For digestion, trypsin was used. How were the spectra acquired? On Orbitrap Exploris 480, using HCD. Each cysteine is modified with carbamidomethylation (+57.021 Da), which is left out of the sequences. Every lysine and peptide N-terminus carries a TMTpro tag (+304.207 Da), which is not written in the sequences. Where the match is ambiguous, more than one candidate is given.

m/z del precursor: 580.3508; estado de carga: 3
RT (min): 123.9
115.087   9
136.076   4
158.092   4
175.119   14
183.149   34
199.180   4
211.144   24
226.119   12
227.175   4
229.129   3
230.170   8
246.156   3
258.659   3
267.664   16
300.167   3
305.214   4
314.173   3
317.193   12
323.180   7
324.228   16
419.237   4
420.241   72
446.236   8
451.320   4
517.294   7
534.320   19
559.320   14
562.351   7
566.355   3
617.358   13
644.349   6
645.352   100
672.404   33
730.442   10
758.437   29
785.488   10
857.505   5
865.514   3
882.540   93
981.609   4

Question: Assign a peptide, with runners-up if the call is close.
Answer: DPQLVPILIEAAR
Reliability: confident

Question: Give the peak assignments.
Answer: 158.09 y1-NH3; 175.12 y1; 183.15 internal-PI-CO; 199.18 internal-IL-CO; 211.14 internal-PI; 226.12 internal-PQ; 227.18 internal-IL; 229.13 y2-NH3; 246.16 y2; 300.17 y3-NH3; 305.21 tag ion; 314.17 internal-IEA; 317.19 y3; 324.23 internal-PIL; 420.24 b1; 446.24 y4; 517.29 b2; 559.32 y5; 566.36 internal-PILIE; 617.36 a3; 645.35 b3; 672.40 y6; 730.44 a4; 758.44 b4; 785.49 y7; 857.51 b5; 865.51 y8-NH3; 882.54 y8; 981.61 y9